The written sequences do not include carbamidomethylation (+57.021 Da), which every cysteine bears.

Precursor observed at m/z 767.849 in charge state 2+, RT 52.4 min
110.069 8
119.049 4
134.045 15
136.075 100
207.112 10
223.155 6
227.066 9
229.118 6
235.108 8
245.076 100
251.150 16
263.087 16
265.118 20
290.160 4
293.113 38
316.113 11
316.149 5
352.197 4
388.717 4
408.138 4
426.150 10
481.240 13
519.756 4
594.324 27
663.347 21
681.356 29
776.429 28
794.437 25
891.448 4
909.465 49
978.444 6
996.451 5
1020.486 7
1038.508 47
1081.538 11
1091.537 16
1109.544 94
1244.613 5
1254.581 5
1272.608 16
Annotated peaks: y1 +D = 134.045 | y2 +E = 263.087 | y3 +Y = 426.150 | b2 +HL = 251.150 | b3 +T = 352.197 | b4 +E = 481.240 | b5 +L = 594.324 | b6 +S = 681.356 | b7 +I = 794.437 | b8 +D = 909.465 | b9 +E = 1038.508 | b9++ = 519.756 | b10 +A = 1109.544 | b11 +Y = 1272.608 | y2-H2O = 245.076 | y3-H2O = 408.138 | b6-H2O = 663.347 | b7-H2O = 776.429 | b7-H2O++ = 388.717 | b8-H2O = 891.448 | b10-H2O = 1091.537 | a2 = 223.155 | a11 = 1244.613 | int. AY-CO = 207.112 | int. ID = 229.118 | int. AY = 235.108 | int. YE-CO = 265.118 | int. YE = 293.113 | int. DEA = 316.113 | int. SID = 316.149 | imm(H) = 110.069 | imm(Y) = 136.075
Ranking:
1. HLTELSIDEAYED | 99%
Mods: none; Intensity explained: 94%; Backbone bonds with an ion: 11 of 12; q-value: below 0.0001; Measured neutral mass: 1533.683 Da; Cleavage: one end was not made by the enzyme

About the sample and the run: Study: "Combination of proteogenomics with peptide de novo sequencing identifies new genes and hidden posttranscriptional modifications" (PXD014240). The sample was taken from Sordaria macrospora. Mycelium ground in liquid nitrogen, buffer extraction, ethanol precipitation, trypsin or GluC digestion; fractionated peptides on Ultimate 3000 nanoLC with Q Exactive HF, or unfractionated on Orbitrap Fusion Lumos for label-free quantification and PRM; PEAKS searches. Protein digestion was performed with trypsin.